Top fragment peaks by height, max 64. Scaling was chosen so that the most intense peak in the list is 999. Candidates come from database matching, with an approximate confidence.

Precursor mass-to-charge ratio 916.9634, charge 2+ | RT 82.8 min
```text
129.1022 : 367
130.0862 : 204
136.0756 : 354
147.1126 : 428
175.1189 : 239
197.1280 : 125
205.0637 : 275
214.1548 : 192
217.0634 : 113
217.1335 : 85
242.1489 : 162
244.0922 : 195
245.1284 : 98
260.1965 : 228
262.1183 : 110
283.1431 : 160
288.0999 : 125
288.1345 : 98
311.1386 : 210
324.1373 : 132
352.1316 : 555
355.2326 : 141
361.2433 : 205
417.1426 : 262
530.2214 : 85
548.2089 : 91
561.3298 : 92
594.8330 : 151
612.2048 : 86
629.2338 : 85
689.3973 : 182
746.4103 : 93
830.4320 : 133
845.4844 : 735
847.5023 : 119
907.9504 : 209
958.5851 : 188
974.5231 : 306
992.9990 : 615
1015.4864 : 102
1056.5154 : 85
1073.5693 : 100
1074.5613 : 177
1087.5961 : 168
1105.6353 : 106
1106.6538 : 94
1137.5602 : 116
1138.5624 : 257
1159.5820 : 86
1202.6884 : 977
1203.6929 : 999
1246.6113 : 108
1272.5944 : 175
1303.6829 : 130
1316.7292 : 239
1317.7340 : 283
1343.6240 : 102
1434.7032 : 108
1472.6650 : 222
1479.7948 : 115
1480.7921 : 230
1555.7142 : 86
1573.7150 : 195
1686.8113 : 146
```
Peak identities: y1 +K = 147.11 | y2 +L = 260.20 | y3 +T = 361.24 | y5 +AE = 561.33 | y8 +RQE = 974.52 | y9 +L = 1087.60 | y10^2+ +T = 594.83 | y11 +D = 1303.68 | y14^2+ +NEL = 830.43 | b2 +[+42.0106]-MN = 288.10 | b3 +E = 417.14 | b4 +L = 530.22 | b8 = 1015.49 | b10 +QE = 1272.59 | b11 +A = 1343.62 | b12 +E = 1472.67 | b13 +T = 1573.72 | b14 +L = 1686.81 | y1-H2O = 129.10 | y1-NH3 = 130.09 | b13-H2O = 1555.71 | precursor-H2O^2+ = 907.95
Call: [+42.0106]-MNELDTLRQEAETLK
Probability correct: 90%
Runners-up: none
Molecular formula: C76H129N21O29S
Theoretical neutral mass: 1831.8986 Da
Precursor mass error: +7.5 ppm
Bonds covered: 13 of 14
Source protein: Guanine nucleotide-binding protein G(I)/G(S)/G(T) subunit beta-1 (A0A7M7QLJ8)

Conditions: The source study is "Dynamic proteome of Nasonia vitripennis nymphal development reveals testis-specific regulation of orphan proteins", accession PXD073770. Taxon: Nasonia vitripennis. The sample was digested using trypsin. These spectra were measured on Q Exactive HF.